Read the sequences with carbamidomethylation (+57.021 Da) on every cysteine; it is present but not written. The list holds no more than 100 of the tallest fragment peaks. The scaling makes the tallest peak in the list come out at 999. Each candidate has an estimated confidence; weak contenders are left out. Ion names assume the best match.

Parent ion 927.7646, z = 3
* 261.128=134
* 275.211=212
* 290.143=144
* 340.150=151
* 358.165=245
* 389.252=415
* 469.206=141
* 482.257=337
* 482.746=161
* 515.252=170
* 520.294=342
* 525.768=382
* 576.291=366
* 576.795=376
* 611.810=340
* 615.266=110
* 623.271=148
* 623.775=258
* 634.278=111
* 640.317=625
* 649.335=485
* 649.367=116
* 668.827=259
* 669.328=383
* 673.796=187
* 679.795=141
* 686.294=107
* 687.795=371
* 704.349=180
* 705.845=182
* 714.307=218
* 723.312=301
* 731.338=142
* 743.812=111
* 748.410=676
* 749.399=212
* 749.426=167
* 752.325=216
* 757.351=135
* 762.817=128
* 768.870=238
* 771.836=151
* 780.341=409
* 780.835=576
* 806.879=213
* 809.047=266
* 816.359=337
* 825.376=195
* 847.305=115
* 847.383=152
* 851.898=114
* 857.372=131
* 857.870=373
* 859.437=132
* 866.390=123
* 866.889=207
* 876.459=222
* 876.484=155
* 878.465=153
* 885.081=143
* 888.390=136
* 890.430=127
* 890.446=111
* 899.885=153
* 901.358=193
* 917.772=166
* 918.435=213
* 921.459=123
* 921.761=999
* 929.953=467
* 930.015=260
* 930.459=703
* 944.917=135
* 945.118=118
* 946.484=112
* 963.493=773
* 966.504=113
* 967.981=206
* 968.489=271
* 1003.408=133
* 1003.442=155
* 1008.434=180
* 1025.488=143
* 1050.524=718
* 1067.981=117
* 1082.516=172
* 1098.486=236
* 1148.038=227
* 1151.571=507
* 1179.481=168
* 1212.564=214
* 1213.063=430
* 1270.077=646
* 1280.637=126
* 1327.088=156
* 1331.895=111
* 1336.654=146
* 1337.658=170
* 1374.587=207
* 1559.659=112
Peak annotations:
275.211 y(2) +KK
389.252 y(3) +N
520.294 y(4) +M
649.335 y(5) +E
748.410 y(6) +V
876.459 y(7) +Q
963.493 y(8) +S
482.257 y(8)(2+)
1050.524 y(9) +S
525.768 y(9)(2+)
1151.571 y(10) +T
576.291 y(10)(2+)
611.810 y(11)(2+) +A
640.317 y(12)(2+) +G
1336.654 y(13) +G
668.827 y(13)(2+)
704.349 y(14)(2+) +A
768.870 y(15)(2+) +E
967.981 y(18)(2+) +RLE
1025.488 y(19)(2+) +D
1082.516 y(20)(2+) +N
1148.038 y(21)(2+) +M
1212.564 y(22)(2+) +E
1270.077 y(23)(2+) +D
358.165 b(3) +ELD
847.305 b(7)
1003.408 b(8) +R
623.271 b(10)(2+) +LE
1374.587 b(11) +E
687.795 b(11)(2+)
723.312 b(12)(2+) +A
1559.659 b(14) +GG
780.341 b(14)(2+)
866.390 b(16)(2+) +AT
859.437 y(7)-NH3
946.484 y(8)-NH3
340.150 b(3)-H2O
1098.486 b(9)-H2O
714.307 b(12)-H2O(2+)
771.836 b(14)-NH3(2+)
857.372 b(16)-H2O(2+)
857.870 b(16)-NH3(2+)
1008.434 b(19)-H2O(2+)
921.761 precursor-H2O(3+)
576.795 y(10)(2+)+i
669.328 y(13)(2+)+i
866.889 b(16)(2+)+i
968.489 y(18)(2+)+i
1213.063 y(22)(2+)+i
1337.658 y(13)+i
Best hit: ELDEMNDRLEEAGGATSSQVEMNKK
Certainty: 0.50
Not ruled out: EIDEMNDRLEEAGGATSSQVEMNKK (confidence 0.50)
I/L variants: identical fragment masses.
Observed mass: 2780.272 Da

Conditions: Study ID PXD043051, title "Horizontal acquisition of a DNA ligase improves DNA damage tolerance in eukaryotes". The sample was sourced from Adineta vaga. Experimental condition: material: whole animal soluble protein extract. The digest was prepared with trypsin. The instrument was timsTOF Pro.